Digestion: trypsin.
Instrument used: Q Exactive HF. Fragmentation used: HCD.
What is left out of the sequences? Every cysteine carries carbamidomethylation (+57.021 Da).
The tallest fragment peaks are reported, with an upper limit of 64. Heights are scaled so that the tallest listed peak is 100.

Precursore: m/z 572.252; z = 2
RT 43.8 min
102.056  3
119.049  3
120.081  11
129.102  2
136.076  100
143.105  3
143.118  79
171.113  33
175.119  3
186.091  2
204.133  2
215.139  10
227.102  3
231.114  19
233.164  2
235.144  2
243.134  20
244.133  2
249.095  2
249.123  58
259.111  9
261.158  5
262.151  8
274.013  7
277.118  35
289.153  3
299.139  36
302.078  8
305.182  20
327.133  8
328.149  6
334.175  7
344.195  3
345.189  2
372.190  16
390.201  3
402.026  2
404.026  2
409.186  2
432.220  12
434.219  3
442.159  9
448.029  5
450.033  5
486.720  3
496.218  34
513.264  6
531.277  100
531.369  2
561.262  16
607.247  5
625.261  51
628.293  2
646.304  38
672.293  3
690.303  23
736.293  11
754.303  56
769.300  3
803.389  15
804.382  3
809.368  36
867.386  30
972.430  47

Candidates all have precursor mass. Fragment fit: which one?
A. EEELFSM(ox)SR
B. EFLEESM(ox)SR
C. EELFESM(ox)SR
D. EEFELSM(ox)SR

B fits best. Matching b and y ions: 4 for A, 9 for B, 5 for C and 4 for D.

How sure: 99%
Peak identities:
102.056,a1
120.081,immonium F
175.119,y1
249.123,a2
259.111,b2-H2O
262.151,y2
277.118,b2
345.189,y3-CH4SO
372.190,b3-H2O
390.201,b3
409.186,y3
432.220,y4-CH4SO
496.218,y4
561.262,y5-CH4SO
607.247,y5-H2O
625.261,y5
690.303,y6-CH4SO
736.293,y6-H2O
754.303,y6
803.389,y7-CH4SO
867.386,y7
Apparently also in the isolation window: AVYYDPETGK/2 at m/z 571.77, with b2 171.113, y2 204.133, y3 305.182, b3 334.175, y5 531.277, y6 646.304, y7 809.368, y8 972.430